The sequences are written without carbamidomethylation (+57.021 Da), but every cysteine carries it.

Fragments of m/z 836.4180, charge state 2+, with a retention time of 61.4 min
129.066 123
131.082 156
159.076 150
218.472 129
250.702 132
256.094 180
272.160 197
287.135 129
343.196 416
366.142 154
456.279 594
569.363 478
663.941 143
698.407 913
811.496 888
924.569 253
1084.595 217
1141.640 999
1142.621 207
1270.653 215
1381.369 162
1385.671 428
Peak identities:
272.160,y2
343.196,y3
456.279,y4
569.363,y5
698.407,y6
811.496,y7
924.569,y8
1084.595,y9
1141.640,y10
1270.653,y11
1385.671,y12
129.066,b2
287.135,b4
131.082,GT-28 internal
159.076,GT internal
Proposed peptides:
  GAGTDEGCLIEILASR(+10) (prob. 0.99)
Formula: C62[13C]6H116N16[15N]4O26S
Theoretical neutral mass: 1670.8173 Da
Bond coverage: 12 of 15
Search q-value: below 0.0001
Order not fixed by the main ion series: G1-A2, G3-T4, S15-R16

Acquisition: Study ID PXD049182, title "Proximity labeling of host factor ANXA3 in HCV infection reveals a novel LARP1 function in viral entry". Recorded for this sample: organism: Homo sapiens; hepatitis C virus; strain: Huh7.5; material: cell lysate streptavidin pull-down; extract: biotinylated proteins, streptavidin enrichment, in-gel trypsin digest. Enzyme used for proteolysis: trypsin. How were the spectra acquired? On Q Exactive, using HCD.